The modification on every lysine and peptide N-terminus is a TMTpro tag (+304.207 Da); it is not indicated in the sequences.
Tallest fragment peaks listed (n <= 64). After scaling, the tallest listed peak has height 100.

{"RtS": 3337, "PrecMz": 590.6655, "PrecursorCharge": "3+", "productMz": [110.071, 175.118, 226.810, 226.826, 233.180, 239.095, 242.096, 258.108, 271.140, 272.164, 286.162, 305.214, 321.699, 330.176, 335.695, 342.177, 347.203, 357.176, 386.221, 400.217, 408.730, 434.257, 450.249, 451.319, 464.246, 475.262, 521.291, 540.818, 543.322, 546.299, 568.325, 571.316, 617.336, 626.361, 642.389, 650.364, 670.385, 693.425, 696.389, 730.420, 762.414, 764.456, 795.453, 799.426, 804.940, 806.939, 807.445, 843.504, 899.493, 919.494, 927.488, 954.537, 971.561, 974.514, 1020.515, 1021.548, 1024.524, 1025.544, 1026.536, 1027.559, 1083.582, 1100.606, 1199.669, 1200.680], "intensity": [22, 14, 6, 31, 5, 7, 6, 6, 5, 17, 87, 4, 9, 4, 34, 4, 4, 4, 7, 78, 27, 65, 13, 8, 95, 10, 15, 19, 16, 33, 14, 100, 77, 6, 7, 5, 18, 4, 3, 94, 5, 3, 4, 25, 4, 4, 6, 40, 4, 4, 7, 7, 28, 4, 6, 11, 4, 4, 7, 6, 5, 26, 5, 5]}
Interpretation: EHVEQILAAQATR
Reliability: confident
Modifications: only the fixed ones | Calculated mass: 1768.9756 Da | Bond coverage: 11 of 12 | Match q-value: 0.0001 | Precursor neutral mass: 1768.975 Da | Residues the ladder does not order: A11-T12
Matched peaks: 110.071 (imm(H)), 175.118 (y1+), 258.108 (EQ internal), 271.140 (AAQ internal), 286.162 (b2++), 305.214 (cleaved tag), 330.176 (y3-NH3+), 335.695 (b3++), 342.177 (AAQA internal), 347.203 (y3+), 357.176 (VEQ internal), 400.217 (b4++), 434.257 (b1+), 464.246 (b5++), 475.262 (y4+), 543.322 (a2+), 546.299 (y5+), 568.325 (b7-H2O++), 571.316 (b2+), 617.336 (y6+), 642.389 (a3+), 670.385 (b3+), 730.420 (y7+), 799.426 (b4+), 843.504 (y8+), 899.493 (a5+), 927.488 (b5+), 954.537 (y9-NH3+), 971.561 (y9+), 1083.582 (y10-NH3+), 1100.606 (y10+), 1199.669 (y11+), 1200.680 (y11+ M+1)

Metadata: The sample was digested using trypsin. MS used: Orbitrap Fusion Lumos.